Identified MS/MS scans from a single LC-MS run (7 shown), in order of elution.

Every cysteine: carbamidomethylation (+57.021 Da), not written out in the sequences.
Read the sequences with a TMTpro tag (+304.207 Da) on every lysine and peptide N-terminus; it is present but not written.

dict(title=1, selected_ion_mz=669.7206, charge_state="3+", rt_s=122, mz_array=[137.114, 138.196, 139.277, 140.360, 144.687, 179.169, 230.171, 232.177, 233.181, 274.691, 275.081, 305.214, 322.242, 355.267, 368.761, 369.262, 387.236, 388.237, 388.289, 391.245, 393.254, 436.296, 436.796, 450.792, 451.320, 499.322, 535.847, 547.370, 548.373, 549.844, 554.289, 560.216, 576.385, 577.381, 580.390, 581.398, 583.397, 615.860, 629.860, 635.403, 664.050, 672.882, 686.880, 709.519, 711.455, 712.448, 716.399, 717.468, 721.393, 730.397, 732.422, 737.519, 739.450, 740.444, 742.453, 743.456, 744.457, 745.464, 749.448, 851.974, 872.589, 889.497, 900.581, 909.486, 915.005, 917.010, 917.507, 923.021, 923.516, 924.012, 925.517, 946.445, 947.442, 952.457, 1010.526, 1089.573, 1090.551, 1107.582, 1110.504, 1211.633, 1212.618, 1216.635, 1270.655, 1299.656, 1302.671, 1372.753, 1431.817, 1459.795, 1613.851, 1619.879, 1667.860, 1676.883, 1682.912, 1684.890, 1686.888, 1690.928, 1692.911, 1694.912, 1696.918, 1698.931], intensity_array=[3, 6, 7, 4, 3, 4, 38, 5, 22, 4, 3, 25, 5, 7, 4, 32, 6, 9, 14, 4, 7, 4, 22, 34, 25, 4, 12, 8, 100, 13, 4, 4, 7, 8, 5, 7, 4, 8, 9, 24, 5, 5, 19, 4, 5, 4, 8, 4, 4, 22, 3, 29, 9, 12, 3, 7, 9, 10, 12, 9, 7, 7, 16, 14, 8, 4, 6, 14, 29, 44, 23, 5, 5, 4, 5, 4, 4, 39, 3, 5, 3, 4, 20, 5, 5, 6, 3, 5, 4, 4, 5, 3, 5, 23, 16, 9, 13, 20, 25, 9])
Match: KYPTCNSPK (very high)
Fragment matches: y2^2+ = 274.69; internal CN = 275.08; tag ion = 305.21; b1^2+ = 369.26; b2^2+ = 450.79; y1 = 451.32; b3^2+ = 499.32; y2 = 548.37; b4^2+ = 549.84; y7^2+ = 554.29; internal PTCNS = 560.22; b5^2+ = 629.86; y3 = 635.40; parent-NH3^3+ = 664.05; b6^2+ = 686.88; a1 = 709.52; b7-H2O^2+ = 721.39; b7^2+ = 730.40; y4-NH3 = 732.42; b1 = 737.52; y4 = 749.45; a2 = 872.59; b2 = 900.58; y5 = 909.49; y6 = 1010.53; y7-H2O = 1089.57; y7-NH3 = 1090.55; y7 = 1107.58; y8 = 1270.66; b6 = 1372.75; b7 = 1459.80

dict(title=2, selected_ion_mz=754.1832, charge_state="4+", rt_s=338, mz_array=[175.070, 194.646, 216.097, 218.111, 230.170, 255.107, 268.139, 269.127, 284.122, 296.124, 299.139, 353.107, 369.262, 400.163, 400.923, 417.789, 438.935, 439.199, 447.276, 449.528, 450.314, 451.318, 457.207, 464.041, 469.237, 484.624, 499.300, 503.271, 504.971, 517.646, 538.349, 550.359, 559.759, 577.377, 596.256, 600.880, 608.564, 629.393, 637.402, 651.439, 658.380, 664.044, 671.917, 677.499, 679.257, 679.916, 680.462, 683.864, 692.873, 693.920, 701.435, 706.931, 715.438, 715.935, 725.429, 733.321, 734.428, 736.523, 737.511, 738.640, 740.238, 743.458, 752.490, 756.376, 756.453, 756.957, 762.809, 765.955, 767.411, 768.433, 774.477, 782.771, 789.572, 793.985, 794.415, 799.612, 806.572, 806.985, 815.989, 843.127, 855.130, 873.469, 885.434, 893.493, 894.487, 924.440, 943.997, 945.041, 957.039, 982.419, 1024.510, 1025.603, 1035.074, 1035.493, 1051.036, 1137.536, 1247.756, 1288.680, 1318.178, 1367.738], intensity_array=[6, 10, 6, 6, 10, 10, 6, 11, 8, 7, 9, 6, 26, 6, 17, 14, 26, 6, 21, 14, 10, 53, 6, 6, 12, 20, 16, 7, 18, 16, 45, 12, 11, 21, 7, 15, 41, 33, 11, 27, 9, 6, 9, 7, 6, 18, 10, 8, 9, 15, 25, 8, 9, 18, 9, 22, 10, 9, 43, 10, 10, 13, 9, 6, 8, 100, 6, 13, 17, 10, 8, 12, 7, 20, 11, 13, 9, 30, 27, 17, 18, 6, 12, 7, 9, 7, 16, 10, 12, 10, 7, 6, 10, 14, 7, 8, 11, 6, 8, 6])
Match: KPPPATGTATVMQTGGSATLSK (very high)
Fragment matches: internal TGG = 216.10; b1^2+ = 369.26; b2^2+ = 417.79; y1 = 451.32; y2 = 538.35; b5^2+ = 550.36; b6^2+ = 600.88; b7^2+ = 629.39; y3 = 651.44; b8^2+ = 679.92; y11-H2O^2+ = 683.86; y11^2+ = 692.87; b9-NH3^2+ = 706.93; b9^2+ = 715.44; b1 = 737.51; y4 = 752.49; b10-H2O^2+ = 756.96; b10^2+ = 765.96; a2 = 806.57; b11-NH3^2+ = 806.99; b13^2+ = 945.04; y11-NH3 = 1367.74

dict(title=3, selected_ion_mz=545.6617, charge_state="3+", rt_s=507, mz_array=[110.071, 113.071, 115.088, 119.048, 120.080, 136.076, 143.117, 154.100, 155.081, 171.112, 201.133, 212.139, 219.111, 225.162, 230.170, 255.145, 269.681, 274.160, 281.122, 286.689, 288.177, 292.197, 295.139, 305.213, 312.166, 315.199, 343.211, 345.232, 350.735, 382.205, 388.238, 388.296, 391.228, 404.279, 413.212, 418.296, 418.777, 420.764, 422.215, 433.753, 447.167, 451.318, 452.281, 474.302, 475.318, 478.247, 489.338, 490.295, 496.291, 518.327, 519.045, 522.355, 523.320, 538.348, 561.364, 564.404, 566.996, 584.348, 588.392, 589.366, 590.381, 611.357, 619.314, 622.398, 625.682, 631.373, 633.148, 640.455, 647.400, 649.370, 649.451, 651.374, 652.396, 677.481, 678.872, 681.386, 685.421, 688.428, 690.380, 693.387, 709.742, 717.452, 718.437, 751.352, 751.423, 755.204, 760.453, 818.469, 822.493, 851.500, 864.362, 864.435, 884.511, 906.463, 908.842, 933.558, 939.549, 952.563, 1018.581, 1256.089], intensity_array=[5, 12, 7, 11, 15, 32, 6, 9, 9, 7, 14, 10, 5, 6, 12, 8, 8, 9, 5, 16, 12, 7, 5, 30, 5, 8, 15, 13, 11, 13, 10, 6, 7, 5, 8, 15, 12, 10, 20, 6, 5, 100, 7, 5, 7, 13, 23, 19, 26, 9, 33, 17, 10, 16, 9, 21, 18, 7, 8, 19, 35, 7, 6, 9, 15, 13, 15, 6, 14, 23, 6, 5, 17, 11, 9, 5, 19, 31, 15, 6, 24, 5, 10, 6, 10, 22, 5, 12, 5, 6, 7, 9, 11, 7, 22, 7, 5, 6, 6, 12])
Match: GQVVYVFSK (very high)
Fragment matches: imm(F) = 120.08; imm(Y) = 136.08; y2^2+ = 269.68; tag ion = 305.21; y3^2+ = 343.21; y1 = 451.32; b2 = 490.30; y2 = 538.35; a3 = 561.36; b3 = 589.37; y3 = 685.42; b4 = 688.43; b5 = 851.50

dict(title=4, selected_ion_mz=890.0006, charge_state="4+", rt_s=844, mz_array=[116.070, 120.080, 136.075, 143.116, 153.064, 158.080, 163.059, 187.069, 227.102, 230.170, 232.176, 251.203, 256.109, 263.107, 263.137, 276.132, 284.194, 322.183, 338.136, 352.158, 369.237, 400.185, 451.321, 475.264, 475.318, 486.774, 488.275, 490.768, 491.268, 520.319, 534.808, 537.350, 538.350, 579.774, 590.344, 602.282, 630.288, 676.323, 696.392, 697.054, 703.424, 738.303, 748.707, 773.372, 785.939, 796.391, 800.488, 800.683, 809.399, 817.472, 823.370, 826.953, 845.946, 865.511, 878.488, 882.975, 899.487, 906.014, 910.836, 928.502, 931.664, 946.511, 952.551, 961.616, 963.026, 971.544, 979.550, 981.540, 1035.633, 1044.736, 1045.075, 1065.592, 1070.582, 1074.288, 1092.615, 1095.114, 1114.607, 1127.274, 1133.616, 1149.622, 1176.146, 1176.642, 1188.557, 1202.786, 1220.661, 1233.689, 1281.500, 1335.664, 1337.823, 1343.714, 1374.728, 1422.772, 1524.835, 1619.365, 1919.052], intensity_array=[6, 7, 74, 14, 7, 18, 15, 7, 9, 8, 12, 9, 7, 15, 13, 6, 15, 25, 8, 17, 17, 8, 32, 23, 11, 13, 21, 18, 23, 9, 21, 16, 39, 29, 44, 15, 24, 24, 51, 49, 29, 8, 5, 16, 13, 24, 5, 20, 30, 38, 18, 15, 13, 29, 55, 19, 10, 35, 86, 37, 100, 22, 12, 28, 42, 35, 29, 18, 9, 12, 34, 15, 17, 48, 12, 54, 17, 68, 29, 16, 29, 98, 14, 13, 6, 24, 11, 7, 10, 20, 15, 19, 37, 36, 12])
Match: LGDLNYLIYVFPDRPKDEVYSK (very high)
Fragment matches: imm(F) = 120.08; imm(Y) = 136.08; y1 = 451.32; b2 = 475.32; y2 = 538.35; b3 = 590.34; y12^3+ = 697.05; b4 = 703.42; y4 = 800.49; b5 = 817.47; y9^2+ = 865.51; y11-NH3^2+ = 963.03; y11^2+ = 971.54; y12^2+ = 1045.08; y14^2+ = 1176.15

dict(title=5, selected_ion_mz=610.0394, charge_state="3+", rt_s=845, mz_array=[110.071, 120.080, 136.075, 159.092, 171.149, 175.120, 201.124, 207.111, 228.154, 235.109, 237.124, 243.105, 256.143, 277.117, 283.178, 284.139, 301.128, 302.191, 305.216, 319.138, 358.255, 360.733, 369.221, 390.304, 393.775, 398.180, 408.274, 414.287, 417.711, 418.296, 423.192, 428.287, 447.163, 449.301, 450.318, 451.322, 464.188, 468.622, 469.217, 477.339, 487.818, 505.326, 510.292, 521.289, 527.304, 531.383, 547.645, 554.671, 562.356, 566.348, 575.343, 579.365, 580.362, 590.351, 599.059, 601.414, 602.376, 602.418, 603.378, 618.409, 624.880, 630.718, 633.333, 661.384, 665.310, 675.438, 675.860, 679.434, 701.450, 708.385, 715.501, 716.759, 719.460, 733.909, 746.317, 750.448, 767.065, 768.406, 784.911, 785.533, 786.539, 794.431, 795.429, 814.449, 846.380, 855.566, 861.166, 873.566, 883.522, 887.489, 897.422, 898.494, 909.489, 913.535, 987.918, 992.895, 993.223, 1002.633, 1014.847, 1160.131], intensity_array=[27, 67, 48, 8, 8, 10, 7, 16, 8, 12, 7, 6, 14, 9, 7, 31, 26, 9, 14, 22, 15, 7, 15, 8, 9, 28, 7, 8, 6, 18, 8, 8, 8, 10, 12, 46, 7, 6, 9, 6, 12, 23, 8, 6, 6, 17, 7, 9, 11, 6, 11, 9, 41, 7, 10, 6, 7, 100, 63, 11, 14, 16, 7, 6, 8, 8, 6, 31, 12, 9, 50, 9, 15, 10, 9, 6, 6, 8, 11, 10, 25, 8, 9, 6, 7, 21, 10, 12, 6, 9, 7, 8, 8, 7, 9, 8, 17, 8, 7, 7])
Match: ILALASFEVEK (very high)
Fragment matches: imm(F) = 120.08; tag ion = 305.22; a1 = 390.30; b1 = 418.30; y1 = 451.32; b2 = 531.38; y2-H2O = 562.36; y2 = 580.36; b3 = 602.42; y3 = 679.43; b4 = 715.50; b5 = 786.54; b6-H2O = 855.57; b6 = 873.57; b7-H2O = 1002.63

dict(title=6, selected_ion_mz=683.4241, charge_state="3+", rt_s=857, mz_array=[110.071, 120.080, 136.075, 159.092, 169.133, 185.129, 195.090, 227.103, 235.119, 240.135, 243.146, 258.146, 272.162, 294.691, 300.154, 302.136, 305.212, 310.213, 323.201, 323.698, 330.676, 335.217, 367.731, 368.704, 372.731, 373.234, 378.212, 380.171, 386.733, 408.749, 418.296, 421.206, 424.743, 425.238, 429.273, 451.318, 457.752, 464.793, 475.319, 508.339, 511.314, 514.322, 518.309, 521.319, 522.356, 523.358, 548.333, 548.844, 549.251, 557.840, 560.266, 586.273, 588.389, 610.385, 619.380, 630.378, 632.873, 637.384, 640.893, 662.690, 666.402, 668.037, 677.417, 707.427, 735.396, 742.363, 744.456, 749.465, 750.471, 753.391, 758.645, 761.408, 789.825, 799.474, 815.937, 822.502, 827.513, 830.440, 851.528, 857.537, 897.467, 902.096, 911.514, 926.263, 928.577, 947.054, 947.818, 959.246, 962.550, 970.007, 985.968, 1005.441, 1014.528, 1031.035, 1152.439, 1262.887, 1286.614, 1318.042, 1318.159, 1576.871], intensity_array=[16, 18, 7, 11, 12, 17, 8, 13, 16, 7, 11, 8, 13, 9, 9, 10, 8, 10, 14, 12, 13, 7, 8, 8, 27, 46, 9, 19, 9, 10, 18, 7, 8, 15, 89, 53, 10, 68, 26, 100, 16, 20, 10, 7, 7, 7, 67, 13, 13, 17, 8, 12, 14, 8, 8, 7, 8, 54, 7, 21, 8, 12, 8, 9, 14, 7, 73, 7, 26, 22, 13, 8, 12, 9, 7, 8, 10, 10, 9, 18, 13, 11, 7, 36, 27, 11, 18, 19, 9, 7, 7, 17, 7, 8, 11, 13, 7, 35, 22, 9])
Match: SGVPVLAVSLALEGK (very high)
Fragment matches: internal AVS-H2O = 240.14; internal AVS = 258.15; internal SLA = 272.16; internal LEG = 300.15; tag ion = 305.21; internal PVL = 310.21; y1 = 451.32; y2 = 508.34; y7^2+ = 511.31; b3 = 548.33; y3-H2O = 619.38; y3 = 637.38; parent-H2O^3+ = 677.42; b5 = 744.46; y4 = 750.47; b6 = 857.54; b7 = 928.58

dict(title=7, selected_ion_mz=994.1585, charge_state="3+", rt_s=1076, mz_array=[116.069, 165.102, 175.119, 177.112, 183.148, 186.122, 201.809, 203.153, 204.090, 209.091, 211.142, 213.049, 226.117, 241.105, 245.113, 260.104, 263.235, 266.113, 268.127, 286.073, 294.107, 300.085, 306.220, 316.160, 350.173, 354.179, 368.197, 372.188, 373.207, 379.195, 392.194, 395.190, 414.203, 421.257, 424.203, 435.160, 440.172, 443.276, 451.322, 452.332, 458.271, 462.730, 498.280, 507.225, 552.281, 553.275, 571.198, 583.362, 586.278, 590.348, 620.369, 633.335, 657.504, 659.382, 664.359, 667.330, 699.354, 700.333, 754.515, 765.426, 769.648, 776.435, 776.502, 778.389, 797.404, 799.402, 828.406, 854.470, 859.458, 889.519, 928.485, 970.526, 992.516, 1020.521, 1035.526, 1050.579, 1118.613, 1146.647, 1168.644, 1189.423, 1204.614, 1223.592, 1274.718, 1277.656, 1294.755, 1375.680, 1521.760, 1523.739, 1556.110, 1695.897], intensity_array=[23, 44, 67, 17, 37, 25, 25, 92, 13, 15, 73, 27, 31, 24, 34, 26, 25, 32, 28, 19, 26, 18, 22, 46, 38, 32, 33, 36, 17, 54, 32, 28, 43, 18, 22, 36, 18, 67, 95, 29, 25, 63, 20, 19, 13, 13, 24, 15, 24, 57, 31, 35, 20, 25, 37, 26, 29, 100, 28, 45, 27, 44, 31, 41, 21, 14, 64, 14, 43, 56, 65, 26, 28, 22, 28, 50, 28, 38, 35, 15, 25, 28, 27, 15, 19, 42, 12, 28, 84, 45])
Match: SCFQPLFQFEDMQEIIQNFVR (high)
Fragment matches: y1 = 175.12; y3 = 421.26; b2 = 552.28; b3 = 699.35; y6 = 776.44; y7 = 889.52; b6-NH3 = 1020.52; y9 = 1146.65; y10 = 1277.66; y11-NH3 = 1375.68; y12 = 1521.76

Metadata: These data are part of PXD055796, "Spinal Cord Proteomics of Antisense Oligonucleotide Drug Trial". The sample derives from Homo sapiens. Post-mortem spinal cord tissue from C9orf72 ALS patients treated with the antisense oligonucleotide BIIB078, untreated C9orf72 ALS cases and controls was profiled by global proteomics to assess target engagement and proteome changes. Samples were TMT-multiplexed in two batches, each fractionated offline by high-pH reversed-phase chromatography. Sample conditions: run type: fraction series; material: spinal cord tissue; extract: high-pH reversed-phase peptide fraction; fraction: 28. Proteolytic enzyme: trypsin. Spectra from Orbitrap Astral, fragmentation method HCD.